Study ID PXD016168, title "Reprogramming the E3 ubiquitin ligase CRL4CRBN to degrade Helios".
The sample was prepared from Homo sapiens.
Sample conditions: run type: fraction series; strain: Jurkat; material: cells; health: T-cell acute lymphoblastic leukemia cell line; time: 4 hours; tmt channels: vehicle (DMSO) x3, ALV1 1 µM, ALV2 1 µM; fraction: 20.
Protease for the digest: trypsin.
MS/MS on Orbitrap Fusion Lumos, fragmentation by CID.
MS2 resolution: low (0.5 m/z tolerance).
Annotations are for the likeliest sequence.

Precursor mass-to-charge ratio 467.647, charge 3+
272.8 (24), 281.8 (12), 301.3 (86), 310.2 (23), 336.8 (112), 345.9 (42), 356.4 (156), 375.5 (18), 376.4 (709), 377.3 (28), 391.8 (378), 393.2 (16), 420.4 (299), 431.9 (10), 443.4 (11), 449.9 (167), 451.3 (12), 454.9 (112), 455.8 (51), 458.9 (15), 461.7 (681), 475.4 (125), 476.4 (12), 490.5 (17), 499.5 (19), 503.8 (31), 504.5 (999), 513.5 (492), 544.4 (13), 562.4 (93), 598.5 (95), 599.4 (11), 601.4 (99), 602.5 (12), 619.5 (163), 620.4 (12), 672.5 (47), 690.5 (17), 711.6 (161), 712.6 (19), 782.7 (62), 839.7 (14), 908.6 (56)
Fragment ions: 310.2 y4²⁺, 336.8 y5-H2O²⁺, 345.9 y5²⁺, 356.4 b5²⁺, 376.4 y1, 377.3 y1 iso1, 391.8 b6²⁺, 420.4 b7²⁺, 454.9 b8-H2O²⁺, 461.7 parent-H2O³⁺, 475.4 y2, 476.4 y2 iso1, 504.5 b9-H2O²⁺, 513.5 b9²⁺, 562.4 y3, 598.5 b4, 599.4 b4 iso1, 601.4 y4-H2O, 602.5 y4-H2O iso1, 619.5 y4, 620.4 y4 iso1, 672.5 y5-H2O, 690.5 y5, 711.6 b5, 712.6 b5 iso1, 782.7 b6, 839.7 b7, 908.6 b8-H2O
Ranked matches:
#1 [TMT6plex]-ILAAIAGSVK[TMT6plex] (firm)
Elemental formula: C59[13C]8H119N13[15N]2O16
Calculated mass: 1399.9168 Da
Intensity explained: 91%
Bond coverage: 6 of 9
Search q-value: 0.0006
Protein match: 2-5A-dependent ribonuclease (RNASEL, Q05823)
Location: 97-106
Species: Homo sapiens